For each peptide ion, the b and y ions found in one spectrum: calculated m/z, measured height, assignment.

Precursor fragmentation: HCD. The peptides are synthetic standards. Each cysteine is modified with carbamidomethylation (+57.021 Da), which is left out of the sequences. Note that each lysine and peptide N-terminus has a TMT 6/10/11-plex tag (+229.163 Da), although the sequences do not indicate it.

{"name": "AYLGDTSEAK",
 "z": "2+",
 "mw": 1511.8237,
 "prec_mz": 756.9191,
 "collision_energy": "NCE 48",
 "peaks": [[301.2073, 999, "b1"], [376.2757, 250, "y1"], [447.3128, 240, "y2"], [464.2707, 609, "b2"], [576.3555, 60, "y3"], [577.3547, 150, "b3"], [634.3762, 60, "b4"], [663.3875, 60, "y4"], [749.4031, 240, "b5"], [764.4351, 90, "y5"], [850.4508, 30, "b6"], [936.4836, 60, "y7"], [937.4828, 30, "b7"], [1049.5676, 20, "y8"], [1066.5254, 20, "b8"]]}

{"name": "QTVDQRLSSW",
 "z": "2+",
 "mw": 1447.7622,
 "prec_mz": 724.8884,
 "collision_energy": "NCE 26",
 "peaks": [[205.0972, 30, "y1"], [292.1292, 40, "y2"], [358.2288, 100, "b1"], [379.1612, 10, "y3"], [459.2765, 40, "b2"], [479.2694, 60, "b6(2+)"], [535.8114, 20, "b7(2+)"], [558.3448, 60, "b3"], [579.3275, 30, "b8(2+)"], [622.8434, 70, "b9(2+)"], [648.3464, 10, "y5"], [673.3718, 999, "b4"], [776.4050, 849, "y6"], [801.4304, 20, "b5"], [891.4319, 30, "y7"], [990.5003, 30, "y8"], [1091.5480, 80, "y9"]]}

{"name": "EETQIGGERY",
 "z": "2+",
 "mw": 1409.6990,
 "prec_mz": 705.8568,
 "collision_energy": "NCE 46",
 "peaks": [[182.0812, 110, "y1"], [338.1823, 260, "y2"], [359.2128, 639, "b1"], [467.2249, 70, "y3"], [488.2554, 899, "b2"], [524.2463, 40, "y4"], [581.2678, 150, "y5"], [589.3031, 769, "b3"], [694.3519, 90, "y6"], [717.3616, 999, "b4"], [822.4105, 40, "y7"], [830.4457, 150, "b5"], [887.4672, 110, "b6"], [923.4581, 130, "y8"], [944.4886, 90, "b7"], [1052.5007, 80, "y9"]]}

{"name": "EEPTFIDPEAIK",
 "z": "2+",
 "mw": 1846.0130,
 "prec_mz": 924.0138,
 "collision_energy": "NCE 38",
 "peaks": [[359.2128, 559, "b1"], [376.2757, 689, "y1"], [488.2554, 749, "b2"], [489.3598, 210, "y2"], [560.3969, 270, "y3"], [585.3082, 60, "b3"], [686.3558, 120, "b4"], [689.4395, 40, "y4"], [786.4922, 999, "y5"], [833.4243, 180, "b5"], [901.5192, 100, "y6"], [946.5083, 90, "b6"], [1014.6033, 40, "y7"], [1061.5353, 450, "b7"], [1161.6716, 20, "y8"], [1287.6306, 30, "b9"], [1358.6677, 30, "b10"], [1359.7721, 60, "y10"], [1471.7518, 10, "b11"]]}

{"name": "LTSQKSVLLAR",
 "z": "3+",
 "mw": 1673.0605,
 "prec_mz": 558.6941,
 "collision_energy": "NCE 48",
 "peaks": [[175.1190, 999, "y1"], [246.1561, 130, "y2"], [343.2543, 340, "b1"], [359.2401, 120, "y3"], [444.3019, 220, "b2"], [472.3242, 120, "y4"], [508.3449, 40, "y7(2+)"], [508.8289, 320, "b5(2+)"], [531.3340, 160, "b3"], [552.3448, 529, "b6(2+)"], [571.3926, 90, "y5"], [572.3742, 30, "y8(2+)"], [601.8791, 240, "b7(2+)"], [615.8902, 30, "y9(2+)"], [658.4246, 210, "y6"], [659.3926, 160, "b4"], [666.4141, 40, "y10(2+)"], [1015.6826, 20, "y7"], [1016.6505, 30, "b5"]]}

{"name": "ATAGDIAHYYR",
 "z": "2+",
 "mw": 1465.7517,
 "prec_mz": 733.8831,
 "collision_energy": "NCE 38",
 "peaks": [[175.1190, 619, "y1"], [301.2073, 380, "b1"], [338.1823, 120, "y2"], [402.2550, 170, "b2"], [473.2921, 130, "b3"], [483.7639, 300, "b8(2+)"], [501.2456, 100, "y3"], [530.3136, 60, "b4"], [565.2956, 110, "b9(2+)"], [638.3045, 120, "y4"], [645.3405, 999, "b5"], [709.3416, 100, "y5"], [758.4246, 340, "b6"], [822.4257, 599, "y6"], [829.4617, 699, "b7"], [966.5206, 140, "b8"], [994.4741, 100, "y8"], [1065.5112, 100, "y9"], [1166.5588, 140, "y10"]]}

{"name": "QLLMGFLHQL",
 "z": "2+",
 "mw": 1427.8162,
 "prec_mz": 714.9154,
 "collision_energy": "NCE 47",
 "peaks": [[132.1019, 70, "y1"], [260.1605, 30, "y2"], [358.2288, 899, "b1"], [397.2194, 50, "y3"], [471.3128, 999, "b2"], [584.3969, 929, "b3"], [715.4374, 470, "b4"], [772.4589, 939, "b5"], [919.5273, 250, "b6"], [1032.6113, 30, "b7"]]}

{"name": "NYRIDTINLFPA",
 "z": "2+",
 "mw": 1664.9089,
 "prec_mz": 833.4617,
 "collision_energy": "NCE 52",
 "peaks": [[187.1077, 999, "y2"], [334.1761, 10, "y3"], [344.2131, 569, "b1"], [496.7718, 90, "b6(2+)"], [507.2765, 320, "b2"], [553.3138, 20, "b7(2+)"], [610.3353, 50, "b8(2+)"], [663.3776, 110, "b3"], [776.4617, 40, "b4"], [891.4886, 230, "b5"], [992.5363, 50, "b6"], [1219.6632, 30, "b8"]]}